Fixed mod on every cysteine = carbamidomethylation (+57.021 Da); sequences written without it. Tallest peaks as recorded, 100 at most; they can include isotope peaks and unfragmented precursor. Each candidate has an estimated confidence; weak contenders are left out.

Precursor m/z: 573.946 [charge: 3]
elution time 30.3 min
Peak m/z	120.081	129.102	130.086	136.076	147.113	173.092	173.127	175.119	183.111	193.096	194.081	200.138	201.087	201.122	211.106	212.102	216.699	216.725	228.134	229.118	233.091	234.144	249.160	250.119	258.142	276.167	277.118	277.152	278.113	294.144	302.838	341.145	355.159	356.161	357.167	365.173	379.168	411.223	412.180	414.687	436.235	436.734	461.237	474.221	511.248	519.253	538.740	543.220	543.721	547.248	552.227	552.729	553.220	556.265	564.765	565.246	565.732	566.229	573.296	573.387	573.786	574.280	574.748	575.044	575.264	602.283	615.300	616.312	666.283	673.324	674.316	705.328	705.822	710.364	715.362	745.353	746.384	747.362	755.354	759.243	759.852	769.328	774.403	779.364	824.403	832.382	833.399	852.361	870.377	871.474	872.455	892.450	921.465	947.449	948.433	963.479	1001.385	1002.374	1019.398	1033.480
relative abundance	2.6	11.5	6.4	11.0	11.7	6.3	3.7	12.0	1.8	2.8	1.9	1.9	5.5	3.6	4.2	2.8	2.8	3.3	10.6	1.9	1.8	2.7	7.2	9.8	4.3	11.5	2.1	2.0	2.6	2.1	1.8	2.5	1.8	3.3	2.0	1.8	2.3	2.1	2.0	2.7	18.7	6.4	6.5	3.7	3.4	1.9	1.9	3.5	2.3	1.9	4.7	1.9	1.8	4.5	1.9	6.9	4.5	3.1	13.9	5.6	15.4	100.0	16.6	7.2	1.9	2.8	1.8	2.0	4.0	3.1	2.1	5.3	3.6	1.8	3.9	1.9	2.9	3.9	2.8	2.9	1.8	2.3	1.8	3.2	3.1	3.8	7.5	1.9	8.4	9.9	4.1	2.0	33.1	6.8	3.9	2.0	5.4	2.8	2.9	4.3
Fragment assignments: [(175.119, "y1"), (276.167, "y2"), (519.253, "y4"), (666.283, "y5"), (779.364, "y6"), (892.450, "y7"), (963.479, "y8"), (705.328, "y12^2+"), (212.102, "b2"), (379.168, "b7^2+"), (414.687, "b8^2+"), (602.283, "y5-64"), (294.144, "b3-17")]
Putative peptide: NPVHN[Deamidated]GHALLM[Oxidation]QDTR [0.85]
PTMs: deamidation on N5 and oxidation on M11; Monoisotopic mass: 1718.8159 Da; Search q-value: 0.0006; Protein match: Bifunctional 3'-phosphoadenosine 5'-phosphosulfate synthase 2 (Papss2, O88428); Species: Mus musculus; Order not fixed by the main ion series: N1-P2, H4-H7, Q12-D13

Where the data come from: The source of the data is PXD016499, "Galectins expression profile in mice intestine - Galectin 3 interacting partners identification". The sample derives from Mus musculus. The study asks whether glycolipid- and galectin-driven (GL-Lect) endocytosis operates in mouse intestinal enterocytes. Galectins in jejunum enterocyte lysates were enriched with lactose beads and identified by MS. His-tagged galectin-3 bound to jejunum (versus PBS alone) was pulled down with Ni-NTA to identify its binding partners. For digestion, trypsin was used. Spectra were acquired by HCD fragmentation.